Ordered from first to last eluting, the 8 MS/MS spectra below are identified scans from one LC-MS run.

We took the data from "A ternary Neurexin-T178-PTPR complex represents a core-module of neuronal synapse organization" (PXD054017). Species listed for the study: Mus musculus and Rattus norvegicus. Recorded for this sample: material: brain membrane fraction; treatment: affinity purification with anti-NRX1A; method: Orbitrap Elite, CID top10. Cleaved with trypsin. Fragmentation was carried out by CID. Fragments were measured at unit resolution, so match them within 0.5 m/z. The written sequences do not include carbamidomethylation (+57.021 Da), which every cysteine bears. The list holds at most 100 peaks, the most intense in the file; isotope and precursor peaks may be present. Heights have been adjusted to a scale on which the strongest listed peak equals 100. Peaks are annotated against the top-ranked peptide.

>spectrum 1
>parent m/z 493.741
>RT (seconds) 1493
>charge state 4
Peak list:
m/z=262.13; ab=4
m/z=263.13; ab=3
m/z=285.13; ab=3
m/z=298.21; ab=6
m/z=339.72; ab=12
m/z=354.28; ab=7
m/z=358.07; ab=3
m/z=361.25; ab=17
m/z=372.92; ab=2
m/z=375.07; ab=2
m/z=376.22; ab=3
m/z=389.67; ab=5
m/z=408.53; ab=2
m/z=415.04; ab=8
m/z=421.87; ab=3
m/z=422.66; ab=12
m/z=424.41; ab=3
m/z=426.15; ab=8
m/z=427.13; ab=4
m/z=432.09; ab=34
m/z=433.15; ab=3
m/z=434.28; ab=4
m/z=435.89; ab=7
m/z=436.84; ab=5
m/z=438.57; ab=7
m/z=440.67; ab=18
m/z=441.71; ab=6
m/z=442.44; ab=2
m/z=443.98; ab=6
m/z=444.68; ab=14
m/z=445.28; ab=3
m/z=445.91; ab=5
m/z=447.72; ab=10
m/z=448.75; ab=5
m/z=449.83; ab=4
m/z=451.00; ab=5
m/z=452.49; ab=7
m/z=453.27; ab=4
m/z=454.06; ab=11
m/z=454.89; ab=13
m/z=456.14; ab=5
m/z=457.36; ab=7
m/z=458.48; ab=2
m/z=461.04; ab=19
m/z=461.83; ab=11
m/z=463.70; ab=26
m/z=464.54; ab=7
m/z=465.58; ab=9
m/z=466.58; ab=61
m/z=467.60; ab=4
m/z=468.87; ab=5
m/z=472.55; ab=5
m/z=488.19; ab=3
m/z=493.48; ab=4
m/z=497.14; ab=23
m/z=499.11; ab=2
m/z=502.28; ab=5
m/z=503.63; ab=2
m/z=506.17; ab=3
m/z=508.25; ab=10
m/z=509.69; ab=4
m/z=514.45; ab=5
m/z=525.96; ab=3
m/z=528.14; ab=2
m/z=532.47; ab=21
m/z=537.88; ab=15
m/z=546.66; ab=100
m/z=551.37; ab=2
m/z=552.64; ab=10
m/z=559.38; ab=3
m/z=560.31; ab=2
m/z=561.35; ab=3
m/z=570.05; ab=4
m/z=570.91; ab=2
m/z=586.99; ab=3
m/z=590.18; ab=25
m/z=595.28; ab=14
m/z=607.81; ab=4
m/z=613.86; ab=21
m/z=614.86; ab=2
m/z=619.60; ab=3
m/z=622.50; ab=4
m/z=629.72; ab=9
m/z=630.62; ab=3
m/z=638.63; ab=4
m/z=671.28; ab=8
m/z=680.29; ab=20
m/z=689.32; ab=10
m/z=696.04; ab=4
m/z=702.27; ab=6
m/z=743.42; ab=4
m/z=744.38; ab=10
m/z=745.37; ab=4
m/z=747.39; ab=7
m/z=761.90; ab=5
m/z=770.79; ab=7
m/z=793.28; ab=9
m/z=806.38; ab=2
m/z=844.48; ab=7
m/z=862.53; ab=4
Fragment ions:
262.13  y2
361.25  y3
432.09  y4
440.67  y8^2
497.14  b9^2
546.66  b10^2
629.72  b12-H2O^2
680.29  b13-H2O^2
537.88  b10-H2O^2 or b15^3
595.28  y5 or b11^2
689.32  b13^2 or b5-H2O
First choice: M(+15.99)REHHAGSAVPSTYAVSR
How sure: 99%

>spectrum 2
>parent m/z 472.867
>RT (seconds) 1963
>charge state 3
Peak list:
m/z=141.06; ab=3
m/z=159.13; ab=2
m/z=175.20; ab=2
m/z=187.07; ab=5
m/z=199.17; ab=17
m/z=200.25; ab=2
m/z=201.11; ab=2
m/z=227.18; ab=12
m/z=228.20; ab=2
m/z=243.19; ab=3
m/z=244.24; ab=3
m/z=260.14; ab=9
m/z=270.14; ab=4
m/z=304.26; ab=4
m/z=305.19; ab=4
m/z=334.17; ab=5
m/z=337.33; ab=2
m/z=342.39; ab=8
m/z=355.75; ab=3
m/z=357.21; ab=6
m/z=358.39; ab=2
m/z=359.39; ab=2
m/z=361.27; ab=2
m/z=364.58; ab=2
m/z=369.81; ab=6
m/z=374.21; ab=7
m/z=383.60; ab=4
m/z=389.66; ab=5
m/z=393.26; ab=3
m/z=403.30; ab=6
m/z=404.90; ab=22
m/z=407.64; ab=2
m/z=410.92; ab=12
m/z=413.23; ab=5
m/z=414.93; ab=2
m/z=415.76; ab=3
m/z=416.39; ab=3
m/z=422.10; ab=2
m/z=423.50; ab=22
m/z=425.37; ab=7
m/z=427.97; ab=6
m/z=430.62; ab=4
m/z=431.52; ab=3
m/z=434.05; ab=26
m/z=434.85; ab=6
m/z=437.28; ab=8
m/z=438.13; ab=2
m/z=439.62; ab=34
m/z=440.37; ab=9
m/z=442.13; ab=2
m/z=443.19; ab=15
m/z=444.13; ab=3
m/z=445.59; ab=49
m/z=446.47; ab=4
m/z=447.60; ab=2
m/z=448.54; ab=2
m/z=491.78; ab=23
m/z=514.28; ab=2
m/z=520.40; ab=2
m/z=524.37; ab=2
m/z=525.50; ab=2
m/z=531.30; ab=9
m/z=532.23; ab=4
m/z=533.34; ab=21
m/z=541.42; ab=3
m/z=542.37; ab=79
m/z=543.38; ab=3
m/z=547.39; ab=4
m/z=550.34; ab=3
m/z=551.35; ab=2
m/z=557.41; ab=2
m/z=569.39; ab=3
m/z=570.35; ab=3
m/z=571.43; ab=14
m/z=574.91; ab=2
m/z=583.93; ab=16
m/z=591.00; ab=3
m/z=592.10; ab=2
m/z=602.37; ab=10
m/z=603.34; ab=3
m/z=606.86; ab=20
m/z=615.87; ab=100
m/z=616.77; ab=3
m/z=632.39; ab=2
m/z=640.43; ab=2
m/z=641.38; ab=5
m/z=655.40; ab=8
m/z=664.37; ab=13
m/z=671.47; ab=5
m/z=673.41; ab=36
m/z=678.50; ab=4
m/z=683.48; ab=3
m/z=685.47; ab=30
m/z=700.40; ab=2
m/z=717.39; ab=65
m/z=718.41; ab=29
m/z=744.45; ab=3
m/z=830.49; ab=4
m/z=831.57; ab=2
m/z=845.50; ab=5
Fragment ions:
175.20  y1
434.05  y6^2
491.78  y7^2
542.37  y8^2
615.87  y9^2
410.92  y9^3
673.41  y10^2
187.07  b2
334.17  b3
404.90  b7^2
533.34  y8-H2O^2
606.86  y9-H2O^2
664.37  y10-H2O^2
First choice: ADM(+15.99)TDEEFMRR
How sure: 99%

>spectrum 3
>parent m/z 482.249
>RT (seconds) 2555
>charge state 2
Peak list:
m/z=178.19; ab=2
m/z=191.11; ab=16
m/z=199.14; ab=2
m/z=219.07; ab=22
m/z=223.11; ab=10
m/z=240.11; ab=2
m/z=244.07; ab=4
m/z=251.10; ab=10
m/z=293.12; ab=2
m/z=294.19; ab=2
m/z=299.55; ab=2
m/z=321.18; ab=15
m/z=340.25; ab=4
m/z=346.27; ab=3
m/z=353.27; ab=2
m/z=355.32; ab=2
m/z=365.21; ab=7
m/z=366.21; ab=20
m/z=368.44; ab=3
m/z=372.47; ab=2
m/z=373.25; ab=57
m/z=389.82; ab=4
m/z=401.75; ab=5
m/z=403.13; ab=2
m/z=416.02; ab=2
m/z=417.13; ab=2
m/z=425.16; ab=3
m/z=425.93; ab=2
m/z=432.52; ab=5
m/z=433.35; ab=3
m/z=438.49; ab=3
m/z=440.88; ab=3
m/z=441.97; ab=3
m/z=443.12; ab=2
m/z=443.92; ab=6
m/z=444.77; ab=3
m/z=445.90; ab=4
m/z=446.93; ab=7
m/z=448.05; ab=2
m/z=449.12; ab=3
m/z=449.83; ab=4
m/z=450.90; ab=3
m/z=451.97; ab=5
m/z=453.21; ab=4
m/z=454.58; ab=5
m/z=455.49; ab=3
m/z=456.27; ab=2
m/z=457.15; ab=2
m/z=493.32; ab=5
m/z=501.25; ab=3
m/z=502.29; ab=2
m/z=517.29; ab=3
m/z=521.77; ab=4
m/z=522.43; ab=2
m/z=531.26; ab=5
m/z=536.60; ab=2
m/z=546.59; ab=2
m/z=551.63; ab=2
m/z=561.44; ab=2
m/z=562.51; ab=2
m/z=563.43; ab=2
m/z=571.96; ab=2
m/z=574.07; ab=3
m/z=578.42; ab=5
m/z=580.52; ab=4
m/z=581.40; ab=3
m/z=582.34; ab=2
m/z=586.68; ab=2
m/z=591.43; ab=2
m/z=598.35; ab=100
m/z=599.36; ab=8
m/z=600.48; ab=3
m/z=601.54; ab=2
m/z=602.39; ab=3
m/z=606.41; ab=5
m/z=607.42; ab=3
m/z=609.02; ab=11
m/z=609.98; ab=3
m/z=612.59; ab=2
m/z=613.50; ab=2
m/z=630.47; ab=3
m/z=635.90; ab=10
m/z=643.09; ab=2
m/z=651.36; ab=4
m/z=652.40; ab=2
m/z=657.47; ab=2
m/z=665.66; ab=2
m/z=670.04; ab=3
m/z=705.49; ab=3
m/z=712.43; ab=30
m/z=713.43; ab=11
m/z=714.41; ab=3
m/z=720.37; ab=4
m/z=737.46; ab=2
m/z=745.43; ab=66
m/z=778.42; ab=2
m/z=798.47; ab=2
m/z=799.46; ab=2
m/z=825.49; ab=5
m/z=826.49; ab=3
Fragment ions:
373.25  y3
501.25  y4
251.10  y4^2
598.35  y5
745.43  y6
219.07  b2
366.21  b3
720.37  b6
191.11  a2
599.36  y5 iso1
First choice: AFFPQEPK
How sure: 99%

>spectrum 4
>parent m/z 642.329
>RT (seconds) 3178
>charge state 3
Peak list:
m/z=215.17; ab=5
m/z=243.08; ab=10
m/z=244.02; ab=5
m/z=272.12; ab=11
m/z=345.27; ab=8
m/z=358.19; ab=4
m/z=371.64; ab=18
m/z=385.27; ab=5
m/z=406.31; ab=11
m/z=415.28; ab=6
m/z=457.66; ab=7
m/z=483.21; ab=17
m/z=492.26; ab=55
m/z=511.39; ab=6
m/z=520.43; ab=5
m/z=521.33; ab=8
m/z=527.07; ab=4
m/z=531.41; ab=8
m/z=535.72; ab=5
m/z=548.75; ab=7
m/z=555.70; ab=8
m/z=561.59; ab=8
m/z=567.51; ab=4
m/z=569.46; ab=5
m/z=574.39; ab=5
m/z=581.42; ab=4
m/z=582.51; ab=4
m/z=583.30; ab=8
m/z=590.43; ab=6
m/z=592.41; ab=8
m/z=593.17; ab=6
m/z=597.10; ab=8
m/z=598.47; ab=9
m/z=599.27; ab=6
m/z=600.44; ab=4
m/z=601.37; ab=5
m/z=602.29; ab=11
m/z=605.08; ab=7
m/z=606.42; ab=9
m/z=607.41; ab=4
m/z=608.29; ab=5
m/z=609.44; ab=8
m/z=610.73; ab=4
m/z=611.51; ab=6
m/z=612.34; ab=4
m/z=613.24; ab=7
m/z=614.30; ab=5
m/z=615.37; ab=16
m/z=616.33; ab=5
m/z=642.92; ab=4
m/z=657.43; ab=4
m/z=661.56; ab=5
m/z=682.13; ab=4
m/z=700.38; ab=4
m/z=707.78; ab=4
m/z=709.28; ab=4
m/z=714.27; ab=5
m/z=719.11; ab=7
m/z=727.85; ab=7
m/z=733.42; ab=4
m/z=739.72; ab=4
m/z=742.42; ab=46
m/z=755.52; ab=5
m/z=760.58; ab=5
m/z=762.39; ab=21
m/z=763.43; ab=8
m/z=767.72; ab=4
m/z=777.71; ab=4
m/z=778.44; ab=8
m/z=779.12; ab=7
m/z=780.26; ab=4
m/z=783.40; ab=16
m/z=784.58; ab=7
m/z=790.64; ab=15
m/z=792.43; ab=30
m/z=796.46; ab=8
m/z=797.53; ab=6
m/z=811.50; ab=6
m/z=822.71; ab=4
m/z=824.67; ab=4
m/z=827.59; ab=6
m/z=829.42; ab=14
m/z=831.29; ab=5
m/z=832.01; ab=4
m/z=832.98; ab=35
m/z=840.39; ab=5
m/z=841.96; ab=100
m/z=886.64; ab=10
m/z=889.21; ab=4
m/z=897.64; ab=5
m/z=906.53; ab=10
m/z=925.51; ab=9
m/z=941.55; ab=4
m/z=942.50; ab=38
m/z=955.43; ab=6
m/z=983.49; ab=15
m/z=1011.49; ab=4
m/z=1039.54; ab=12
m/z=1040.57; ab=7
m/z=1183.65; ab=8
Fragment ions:
345.27  y3
531.41  y4
742.42  y6
371.64  y6^2
983.49  y9
492.26  y9^2
606.42  y11^2
727.85  y13^2
792.43  y14^2
841.96  y15^2
561.59  y15^3
906.53  y16^2
243.08  b2
942.50  b8
1039.54  b9
520.43  b9^2
1183.65  b11
592.41  b11^2
840.39  b15^2
783.40  y14-H2O^2
832.98  y15-H2O^2
925.51  b8-NH3
583.30  b11-H2O^2
215.17  a2
829.42  y7 or b7
1040.57  b9 iso1
First choice: LEVEDKDLPGSPNWVAR
How sure: 99%

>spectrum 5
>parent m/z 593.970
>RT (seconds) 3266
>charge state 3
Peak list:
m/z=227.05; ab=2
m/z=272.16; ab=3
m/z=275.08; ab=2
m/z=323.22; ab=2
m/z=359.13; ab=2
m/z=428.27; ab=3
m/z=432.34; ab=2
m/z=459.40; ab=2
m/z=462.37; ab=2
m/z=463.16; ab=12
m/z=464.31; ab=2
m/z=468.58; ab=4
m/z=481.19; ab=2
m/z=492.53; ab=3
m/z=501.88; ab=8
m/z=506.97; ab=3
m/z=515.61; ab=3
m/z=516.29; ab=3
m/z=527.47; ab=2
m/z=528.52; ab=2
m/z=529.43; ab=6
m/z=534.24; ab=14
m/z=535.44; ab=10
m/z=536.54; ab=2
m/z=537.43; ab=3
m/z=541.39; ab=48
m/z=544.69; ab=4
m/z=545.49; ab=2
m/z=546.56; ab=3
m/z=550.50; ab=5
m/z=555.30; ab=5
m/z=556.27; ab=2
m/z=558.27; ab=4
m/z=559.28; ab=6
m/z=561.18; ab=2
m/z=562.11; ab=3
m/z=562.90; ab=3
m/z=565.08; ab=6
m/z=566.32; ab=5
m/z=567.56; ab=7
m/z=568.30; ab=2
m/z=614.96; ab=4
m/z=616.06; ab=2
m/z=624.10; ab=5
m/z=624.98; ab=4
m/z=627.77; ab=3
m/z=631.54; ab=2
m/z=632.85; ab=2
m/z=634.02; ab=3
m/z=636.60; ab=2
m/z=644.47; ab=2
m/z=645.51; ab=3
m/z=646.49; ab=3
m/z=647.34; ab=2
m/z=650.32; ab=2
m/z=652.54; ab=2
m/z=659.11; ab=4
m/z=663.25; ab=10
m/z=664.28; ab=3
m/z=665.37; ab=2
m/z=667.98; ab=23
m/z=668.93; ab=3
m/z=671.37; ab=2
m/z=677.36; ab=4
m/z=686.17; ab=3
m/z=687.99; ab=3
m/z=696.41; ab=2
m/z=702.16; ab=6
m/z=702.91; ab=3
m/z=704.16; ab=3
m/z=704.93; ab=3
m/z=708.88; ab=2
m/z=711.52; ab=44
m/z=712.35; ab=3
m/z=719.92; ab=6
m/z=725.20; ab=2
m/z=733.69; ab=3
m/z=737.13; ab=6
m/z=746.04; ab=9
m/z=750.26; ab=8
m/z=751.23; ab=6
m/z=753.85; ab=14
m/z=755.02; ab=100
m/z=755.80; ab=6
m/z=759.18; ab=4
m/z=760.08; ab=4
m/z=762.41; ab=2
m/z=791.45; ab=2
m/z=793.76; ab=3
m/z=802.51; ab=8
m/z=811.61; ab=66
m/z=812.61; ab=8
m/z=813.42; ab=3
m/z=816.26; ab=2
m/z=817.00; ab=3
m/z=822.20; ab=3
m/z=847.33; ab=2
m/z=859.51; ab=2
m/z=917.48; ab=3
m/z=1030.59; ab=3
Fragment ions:
463.16  y4
534.24  y5
663.25  y6
750.26  y7
667.98  y12^2
711.52  y13^2
755.02  y14^2
811.61  y15^2
541.39  y15^3
272.16  b3
359.13  b4
917.48  b9
1030.59  b10
746.04  y14-H2O^2
802.51  b8 or y15-H2O^2
464.31  y4 iso1
664.28  y6 iso1
First choice: SALSSSLRDLSEAGLHH
How sure: 99%

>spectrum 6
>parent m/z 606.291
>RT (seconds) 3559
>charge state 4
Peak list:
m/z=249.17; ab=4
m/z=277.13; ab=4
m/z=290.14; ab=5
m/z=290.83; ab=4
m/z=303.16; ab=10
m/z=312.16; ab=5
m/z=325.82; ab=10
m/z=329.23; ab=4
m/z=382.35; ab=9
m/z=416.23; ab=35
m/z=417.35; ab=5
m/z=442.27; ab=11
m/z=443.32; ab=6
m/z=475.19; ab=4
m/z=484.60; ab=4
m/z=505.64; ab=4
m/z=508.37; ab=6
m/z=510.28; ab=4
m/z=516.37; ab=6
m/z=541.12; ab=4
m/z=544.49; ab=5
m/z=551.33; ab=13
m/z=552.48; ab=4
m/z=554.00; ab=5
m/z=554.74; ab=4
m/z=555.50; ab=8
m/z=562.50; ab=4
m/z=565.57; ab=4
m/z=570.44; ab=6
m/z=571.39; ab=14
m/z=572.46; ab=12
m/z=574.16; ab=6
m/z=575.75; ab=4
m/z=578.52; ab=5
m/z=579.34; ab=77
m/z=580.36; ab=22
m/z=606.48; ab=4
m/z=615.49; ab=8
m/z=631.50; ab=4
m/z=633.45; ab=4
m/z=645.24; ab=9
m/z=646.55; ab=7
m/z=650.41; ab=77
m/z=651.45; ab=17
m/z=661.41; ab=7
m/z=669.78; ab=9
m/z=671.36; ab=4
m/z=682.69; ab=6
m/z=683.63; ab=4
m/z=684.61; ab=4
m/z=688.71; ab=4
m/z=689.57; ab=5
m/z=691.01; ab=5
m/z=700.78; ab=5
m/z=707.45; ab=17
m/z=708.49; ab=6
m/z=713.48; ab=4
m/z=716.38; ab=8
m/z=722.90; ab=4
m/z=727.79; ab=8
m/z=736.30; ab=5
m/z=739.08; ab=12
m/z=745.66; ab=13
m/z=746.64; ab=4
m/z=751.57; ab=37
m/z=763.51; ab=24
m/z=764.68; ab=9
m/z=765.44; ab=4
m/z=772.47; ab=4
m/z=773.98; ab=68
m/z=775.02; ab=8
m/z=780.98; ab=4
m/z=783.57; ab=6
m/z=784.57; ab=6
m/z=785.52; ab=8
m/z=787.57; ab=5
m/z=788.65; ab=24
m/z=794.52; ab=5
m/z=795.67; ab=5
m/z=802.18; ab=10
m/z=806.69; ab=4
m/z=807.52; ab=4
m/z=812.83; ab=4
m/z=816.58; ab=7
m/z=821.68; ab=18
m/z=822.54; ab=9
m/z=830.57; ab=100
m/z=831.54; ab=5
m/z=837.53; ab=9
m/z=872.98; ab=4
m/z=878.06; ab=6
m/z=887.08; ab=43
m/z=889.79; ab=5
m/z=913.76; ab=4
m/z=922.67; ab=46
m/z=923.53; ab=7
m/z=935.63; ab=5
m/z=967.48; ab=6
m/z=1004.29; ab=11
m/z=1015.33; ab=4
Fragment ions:
303.16  y2
416.23  y3
579.34  y4
650.41  y5
325.82  y5^2
763.51  y6
382.35  y6^2
727.79  y18^3
751.57  y19^3
645.24  b6
1015.33  b10
773.98  b14^2
830.57  b15^2
887.08  b16^2
922.67  b17^2
1004.29  b18^2
615.49  y10-H2O^2
707.45  b13-H2O^2
417.35  y3 iso1
580.36  y4 iso1
651.45  y5 iso1
764.68  y6 iso1
First choice: AVADQCPDSACKQDLLAYLQR
How sure: 99%

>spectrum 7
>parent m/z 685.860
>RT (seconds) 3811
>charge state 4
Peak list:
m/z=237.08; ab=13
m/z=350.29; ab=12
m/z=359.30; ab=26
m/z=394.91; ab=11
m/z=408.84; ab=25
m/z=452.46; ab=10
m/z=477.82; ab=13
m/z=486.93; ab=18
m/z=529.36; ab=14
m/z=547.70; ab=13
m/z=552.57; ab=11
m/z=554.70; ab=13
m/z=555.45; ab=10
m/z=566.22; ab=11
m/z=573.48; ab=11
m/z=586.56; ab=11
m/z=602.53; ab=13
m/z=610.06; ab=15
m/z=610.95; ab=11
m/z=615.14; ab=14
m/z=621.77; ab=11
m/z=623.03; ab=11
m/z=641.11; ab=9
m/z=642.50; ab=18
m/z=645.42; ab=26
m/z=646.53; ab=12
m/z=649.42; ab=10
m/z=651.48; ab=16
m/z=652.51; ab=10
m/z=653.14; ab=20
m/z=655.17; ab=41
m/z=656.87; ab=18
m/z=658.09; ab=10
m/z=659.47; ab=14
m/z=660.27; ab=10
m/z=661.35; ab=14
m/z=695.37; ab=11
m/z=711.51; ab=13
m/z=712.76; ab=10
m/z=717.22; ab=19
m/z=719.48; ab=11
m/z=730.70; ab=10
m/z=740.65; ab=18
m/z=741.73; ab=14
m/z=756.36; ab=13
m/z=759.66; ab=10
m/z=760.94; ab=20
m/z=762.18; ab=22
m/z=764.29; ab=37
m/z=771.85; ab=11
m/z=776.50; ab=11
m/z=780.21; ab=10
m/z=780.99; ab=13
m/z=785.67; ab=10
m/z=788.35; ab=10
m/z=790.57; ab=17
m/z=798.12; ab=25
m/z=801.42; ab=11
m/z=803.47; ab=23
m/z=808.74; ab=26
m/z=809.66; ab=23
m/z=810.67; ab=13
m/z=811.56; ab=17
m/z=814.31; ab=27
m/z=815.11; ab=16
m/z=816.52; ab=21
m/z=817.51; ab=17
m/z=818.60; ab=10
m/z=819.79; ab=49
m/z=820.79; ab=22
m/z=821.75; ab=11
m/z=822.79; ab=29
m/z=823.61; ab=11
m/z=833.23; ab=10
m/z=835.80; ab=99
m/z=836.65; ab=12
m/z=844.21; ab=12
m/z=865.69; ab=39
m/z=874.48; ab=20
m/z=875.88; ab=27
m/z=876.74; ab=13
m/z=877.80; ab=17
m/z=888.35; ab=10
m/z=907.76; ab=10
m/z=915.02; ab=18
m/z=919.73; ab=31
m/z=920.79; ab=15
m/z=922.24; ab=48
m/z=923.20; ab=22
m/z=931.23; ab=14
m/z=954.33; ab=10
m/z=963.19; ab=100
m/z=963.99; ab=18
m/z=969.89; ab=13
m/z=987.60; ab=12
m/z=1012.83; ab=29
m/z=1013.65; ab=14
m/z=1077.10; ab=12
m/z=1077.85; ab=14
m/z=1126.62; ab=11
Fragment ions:
803.47  y6
874.48  y7
987.60  y8
655.17  y11^2
711.51  y12^2
762.18  y13^2
819.79  y14^2
919.73  y16^2
963.19  y17^2
1012.83  y18^2
1077.10  y19^2
764.29  y20^3
835.80  y22^3
237.08  b2
350.29  b3
816.52  b7
452.46  b8^2
552.57  b10^2
610.06  b11^2
785.67  b14^2
877.80  b16^2
865.69  b23^3
717.22  b13^2 or b6
First choice: VHITHEVSSLDTLHALIAHM(+15.99)FPQK
How sure: 99%

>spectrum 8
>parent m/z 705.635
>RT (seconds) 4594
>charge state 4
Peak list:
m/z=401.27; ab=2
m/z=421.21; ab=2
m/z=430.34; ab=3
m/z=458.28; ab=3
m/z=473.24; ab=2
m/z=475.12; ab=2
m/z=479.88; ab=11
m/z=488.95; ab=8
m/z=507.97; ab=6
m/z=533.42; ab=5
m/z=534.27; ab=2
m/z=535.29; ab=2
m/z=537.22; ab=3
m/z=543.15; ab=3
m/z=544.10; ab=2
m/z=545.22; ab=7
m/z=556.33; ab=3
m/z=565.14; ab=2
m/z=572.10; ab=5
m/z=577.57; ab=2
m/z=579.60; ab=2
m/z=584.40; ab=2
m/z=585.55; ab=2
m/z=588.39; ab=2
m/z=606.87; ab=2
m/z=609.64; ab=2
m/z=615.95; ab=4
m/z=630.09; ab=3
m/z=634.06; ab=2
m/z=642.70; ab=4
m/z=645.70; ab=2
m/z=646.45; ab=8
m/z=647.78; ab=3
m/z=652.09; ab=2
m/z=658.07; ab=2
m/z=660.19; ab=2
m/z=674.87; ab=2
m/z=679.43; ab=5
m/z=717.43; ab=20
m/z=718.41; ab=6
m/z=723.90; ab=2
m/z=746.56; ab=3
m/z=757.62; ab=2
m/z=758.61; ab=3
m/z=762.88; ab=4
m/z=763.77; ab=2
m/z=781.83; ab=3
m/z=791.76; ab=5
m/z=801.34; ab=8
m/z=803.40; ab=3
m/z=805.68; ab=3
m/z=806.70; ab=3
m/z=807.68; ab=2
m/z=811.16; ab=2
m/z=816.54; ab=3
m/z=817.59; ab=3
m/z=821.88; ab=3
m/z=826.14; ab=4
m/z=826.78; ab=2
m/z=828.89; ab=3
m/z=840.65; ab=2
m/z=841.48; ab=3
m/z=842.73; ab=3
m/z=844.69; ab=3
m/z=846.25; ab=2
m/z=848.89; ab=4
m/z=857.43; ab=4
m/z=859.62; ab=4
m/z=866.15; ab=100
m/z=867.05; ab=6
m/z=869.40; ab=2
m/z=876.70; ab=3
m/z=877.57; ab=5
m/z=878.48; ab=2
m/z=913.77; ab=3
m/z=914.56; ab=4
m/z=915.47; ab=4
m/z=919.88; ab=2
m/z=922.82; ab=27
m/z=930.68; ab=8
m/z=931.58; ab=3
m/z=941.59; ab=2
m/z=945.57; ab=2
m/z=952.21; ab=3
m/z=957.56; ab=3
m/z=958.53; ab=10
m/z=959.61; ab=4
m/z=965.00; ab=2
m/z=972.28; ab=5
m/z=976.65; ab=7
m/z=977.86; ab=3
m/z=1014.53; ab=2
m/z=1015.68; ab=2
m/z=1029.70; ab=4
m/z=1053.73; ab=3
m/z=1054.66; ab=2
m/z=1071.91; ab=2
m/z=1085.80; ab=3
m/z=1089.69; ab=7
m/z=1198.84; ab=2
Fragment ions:
533.42  y5
646.45  y6
717.43  y7
816.54  y8
930.68  y9
1029.70  y10
866.15  y16^2
922.82  y17^2
877.57  b8
976.65  b9
488.95  b9^2
1089.69  b10
458.28  b4-NH3
958.53  b9-H2O
479.88  b9-H2O^2
534.27  y5 iso1
718.41  y7 iso1
878.48  b8 iso1
931.58  y9 iso1
First choice: NVNFLTSTVIPEFVTQVNVALDALSK
How sure: 99%